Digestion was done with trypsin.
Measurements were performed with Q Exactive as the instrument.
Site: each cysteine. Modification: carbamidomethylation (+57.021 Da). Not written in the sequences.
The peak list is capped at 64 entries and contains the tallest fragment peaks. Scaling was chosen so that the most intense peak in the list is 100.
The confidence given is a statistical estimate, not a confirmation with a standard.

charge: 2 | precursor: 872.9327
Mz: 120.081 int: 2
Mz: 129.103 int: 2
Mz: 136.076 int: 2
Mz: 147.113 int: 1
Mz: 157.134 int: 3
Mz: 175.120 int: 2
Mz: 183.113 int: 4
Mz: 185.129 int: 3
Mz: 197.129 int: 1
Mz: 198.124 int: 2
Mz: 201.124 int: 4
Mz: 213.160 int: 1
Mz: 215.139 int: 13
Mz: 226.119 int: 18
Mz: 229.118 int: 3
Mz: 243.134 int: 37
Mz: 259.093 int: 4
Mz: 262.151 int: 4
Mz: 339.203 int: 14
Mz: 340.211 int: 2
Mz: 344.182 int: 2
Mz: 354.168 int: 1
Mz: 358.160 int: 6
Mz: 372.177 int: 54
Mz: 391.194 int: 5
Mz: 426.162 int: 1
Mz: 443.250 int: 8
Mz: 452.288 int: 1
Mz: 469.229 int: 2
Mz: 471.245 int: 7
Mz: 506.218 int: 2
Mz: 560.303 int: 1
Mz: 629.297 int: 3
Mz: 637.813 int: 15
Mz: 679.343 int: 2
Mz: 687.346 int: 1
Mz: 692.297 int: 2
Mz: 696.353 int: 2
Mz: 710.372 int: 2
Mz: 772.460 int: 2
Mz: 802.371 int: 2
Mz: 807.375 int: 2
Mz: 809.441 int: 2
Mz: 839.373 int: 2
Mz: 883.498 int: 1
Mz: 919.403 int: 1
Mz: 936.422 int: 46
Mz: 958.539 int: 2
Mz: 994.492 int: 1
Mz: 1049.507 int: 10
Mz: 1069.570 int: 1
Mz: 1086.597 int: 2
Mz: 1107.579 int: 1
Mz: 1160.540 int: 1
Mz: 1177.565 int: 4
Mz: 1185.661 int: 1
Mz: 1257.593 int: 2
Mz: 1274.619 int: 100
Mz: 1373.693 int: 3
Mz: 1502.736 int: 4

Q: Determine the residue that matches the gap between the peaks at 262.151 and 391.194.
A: For a gap of 129.043, the match is glutamate (E), with residue mass 129.043.

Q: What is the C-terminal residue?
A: Arginine [R].

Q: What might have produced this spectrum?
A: IEEVPQLPFWDESR (0.99)

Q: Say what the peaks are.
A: 1274.619 y10, 372.177 b3, 936.422 y7, 243.134 b2, 226.119 int PQ, 637.813 y10++, 339.203 int PQL, 215.139 a2, 1049.507 y8, 443.250 a4, 471.245 b4, 358.160 int EEV, 391.194 y3, 201.124 int EV-CO, 262.151 y2, 259.093 int EE, 1177.565 y9, 1502.736 y12, 629.297 y10-NH3++, 1373.693 y11, 229.118 int EV, 344.182 a3, 506.218 y4, 120.081 F immonium, 1257.593 y10-NH3, 809.441 b7, 340.211 int PQL isotope, 839.373 y6, 198.124 int PQ-CO, 692.297 y5, 175.120 y1, 696.353 b6, 919.403 y7-NH3, 1160.540 y9-NH3, 687.346 y11++, 197.129 int VP, 354.168 b3-H2O

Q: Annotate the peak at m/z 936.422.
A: The ion at m/z 936.422 is y7, corresponding to the last 7 residues (PFWDESR), charge 1+.